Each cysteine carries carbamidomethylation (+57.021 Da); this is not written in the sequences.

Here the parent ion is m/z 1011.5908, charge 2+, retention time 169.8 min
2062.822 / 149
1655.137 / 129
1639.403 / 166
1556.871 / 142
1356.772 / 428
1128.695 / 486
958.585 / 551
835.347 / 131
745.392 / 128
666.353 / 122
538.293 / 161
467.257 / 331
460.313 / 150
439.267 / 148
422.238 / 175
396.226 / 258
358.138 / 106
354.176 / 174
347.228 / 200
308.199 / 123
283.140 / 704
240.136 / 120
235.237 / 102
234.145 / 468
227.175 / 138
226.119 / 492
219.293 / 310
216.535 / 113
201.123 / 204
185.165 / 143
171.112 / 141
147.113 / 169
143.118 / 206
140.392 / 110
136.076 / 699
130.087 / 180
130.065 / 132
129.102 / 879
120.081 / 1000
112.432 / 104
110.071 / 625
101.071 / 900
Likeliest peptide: GPQLAAQNLGISLANLLLSK at M+1
Assignment confidence: moderate, 75%
Runners-up: GPQLAAQN(+0.98)LGISLANLLLSK (very weak, 10%)
The extra dalton could be deamidation or an isotope peak.
Peak labels for the first candidate: 101.071 = imm Q, 129.102 = y1-H2O, 283.140 = b3, 958.585 = y9, 1128.695 = y11, 234.145 = y2, 467.257 = b5, 396.226 = b4, 347.228 = y3, 130.087 = y1-NH3, 147.113 = y1, 538.293 = b6, 460.313 = y4, 439.267 = a5, 666.353 = b7

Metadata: The biological source of the sample is Homo sapiens. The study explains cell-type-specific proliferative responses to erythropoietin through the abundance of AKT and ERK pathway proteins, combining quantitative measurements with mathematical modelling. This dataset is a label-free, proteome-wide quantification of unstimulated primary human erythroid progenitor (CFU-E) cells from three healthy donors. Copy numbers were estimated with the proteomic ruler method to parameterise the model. Sample details: strain: primary erythroid progenitor (CFU-E) cells; material: whole cell lysate; clinical group: healthy donor; treatment: unstimulated, growth factor deprived; method: label-free LC-MS/MS, Q Exactive. Proteolytic enzyme: trypsin. Fragmentation method: HCD.